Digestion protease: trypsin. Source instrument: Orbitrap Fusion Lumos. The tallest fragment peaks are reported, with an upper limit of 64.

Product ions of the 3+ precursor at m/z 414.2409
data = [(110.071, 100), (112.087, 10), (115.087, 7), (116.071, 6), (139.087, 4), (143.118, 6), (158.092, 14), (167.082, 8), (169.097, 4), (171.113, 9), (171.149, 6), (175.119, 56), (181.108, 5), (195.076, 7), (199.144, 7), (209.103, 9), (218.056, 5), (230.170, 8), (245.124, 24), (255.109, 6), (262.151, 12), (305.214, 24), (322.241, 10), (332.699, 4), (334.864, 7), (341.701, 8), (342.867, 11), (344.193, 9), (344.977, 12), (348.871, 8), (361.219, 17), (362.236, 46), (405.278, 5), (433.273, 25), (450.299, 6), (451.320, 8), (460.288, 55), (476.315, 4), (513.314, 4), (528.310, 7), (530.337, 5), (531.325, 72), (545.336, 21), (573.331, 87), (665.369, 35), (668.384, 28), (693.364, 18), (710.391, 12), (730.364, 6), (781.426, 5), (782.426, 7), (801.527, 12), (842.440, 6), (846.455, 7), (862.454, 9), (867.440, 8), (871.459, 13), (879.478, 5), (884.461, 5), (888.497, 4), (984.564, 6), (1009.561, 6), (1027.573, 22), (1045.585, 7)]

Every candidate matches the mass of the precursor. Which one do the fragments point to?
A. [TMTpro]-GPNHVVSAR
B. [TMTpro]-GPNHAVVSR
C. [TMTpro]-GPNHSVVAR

Answer: B
Series b and y, matched ions: 8 for A, 12 for B and 8 for C.

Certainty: very strong
Ion assignments:
* 110.071 = Imm-H
* 573.331 = b3
* 531.325 = y5
* 175.119 = y1
* 460.288 = y4
* 362.236 = b1
* 668.384 = y6
* 305.214 = tag ion
* 245.124 = y2-NH3
* 545.336 = a3
* 693.364 = b4-NH3
* 361.219 = y3
* 158.092 = y1-NH3
* 262.151 = y2
* 710.391 = b4
* 112.087 = Imm-R-NH3
* 862.454 = y8-NH3
* 209.103 = int HA
* 171.113 = int AV
* 344.193 = y3-NH3
* 199.144 = int VV
* 782.426 = y7
* 171.149 = int VV-CO
* 143.118 = int AV-CO
* 781.426 = b5
* 181.108 = int HA-CO
* 879.478 = y8
* 513.314 = y5-H2O